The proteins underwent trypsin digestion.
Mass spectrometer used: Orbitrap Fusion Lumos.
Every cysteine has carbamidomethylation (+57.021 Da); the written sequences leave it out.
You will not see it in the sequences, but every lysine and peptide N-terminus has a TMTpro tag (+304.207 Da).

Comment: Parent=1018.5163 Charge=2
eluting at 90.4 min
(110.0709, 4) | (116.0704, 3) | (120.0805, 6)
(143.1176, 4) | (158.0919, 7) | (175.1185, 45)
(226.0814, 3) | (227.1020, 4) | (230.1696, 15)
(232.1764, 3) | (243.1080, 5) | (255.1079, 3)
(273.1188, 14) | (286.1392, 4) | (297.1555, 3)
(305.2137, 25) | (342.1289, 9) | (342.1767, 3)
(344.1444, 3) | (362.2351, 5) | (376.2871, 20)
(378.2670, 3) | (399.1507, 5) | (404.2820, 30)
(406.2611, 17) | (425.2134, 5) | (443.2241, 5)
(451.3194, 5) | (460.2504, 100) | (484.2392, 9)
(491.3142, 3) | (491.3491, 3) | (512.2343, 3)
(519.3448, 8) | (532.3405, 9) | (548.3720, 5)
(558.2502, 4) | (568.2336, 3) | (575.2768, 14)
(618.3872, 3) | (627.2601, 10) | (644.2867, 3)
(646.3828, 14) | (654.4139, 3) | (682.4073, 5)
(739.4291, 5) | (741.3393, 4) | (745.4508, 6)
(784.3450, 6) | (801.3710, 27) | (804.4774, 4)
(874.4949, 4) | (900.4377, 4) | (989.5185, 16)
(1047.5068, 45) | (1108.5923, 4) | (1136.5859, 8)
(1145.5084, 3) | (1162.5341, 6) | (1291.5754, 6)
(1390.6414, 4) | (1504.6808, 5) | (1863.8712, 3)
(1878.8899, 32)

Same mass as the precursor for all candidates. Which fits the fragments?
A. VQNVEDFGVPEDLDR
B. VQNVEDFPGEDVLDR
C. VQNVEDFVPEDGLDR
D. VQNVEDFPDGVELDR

C: VQNVEDFVPEDGLDR.

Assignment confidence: 99%
Peak labels:
y1 175.1185
y4 460.2504
y5 575.2768
y7 801.3710
y8 900.4377
y9 1047.5068
y10 1162.5341
y11 1291.5754
y12 1390.6414
y13 1504.6808
b1 404.2820
b2 532.3405
b3 646.3828
b4 745.4508
b5 874.4949
b6 989.5185
b7 1136.5859
y1-NH3 158.0919
y2-NH3 273.1188
y4-NH3 443.2241
y5-NH3 558.2502
y7-NH3 784.3450
y10-NH3 1145.5084
a1 376.2871
a3 618.3872
a7 1108.5923
internal PE 227.1020
internal QN 243.1080
internal DGL 286.1392
internal PED 342.1289
internal QNV 342.1767
internal VED 344.1444
internal PEDG 399.1507
internal PEDGL 512.2343
internal PEDGLD 627.2601
Imm-F 120.0805
tag ion 305.2137